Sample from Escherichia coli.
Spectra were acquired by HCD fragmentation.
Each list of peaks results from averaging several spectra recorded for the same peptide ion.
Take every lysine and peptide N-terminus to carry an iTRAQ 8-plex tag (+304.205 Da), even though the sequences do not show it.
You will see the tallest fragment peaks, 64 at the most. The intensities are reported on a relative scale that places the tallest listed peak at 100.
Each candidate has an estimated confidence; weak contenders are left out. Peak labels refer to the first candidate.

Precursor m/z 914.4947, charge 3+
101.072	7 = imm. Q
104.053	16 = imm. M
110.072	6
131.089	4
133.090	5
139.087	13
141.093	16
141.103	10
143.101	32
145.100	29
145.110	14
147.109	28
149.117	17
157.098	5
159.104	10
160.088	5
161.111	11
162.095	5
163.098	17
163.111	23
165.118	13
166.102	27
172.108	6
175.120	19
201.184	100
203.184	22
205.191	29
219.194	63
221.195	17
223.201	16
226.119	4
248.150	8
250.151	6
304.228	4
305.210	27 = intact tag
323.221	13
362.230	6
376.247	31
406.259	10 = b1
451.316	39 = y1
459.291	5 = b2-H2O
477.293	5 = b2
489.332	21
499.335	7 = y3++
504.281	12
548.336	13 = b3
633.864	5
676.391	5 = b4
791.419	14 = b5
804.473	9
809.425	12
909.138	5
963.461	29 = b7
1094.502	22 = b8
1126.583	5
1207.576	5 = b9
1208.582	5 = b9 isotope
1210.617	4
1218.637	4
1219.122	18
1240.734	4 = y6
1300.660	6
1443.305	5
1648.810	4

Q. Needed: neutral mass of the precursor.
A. 2740.462 Da. Working: subtract the proton mass 1.00728 from the m/z, then multiply by 3.

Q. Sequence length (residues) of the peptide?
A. The peptide has 17 residues.

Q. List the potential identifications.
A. {"TAAQDGDMIFFGADNKK": 0.99}

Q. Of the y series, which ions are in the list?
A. y1, y3 and y6.

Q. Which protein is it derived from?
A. Aspartate--tRNA ligase (aspS, P21889), residues 384 to 400.

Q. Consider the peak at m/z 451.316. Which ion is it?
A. What appears at m/z 451.316 is y1, namely the last residue (K), charge 1+.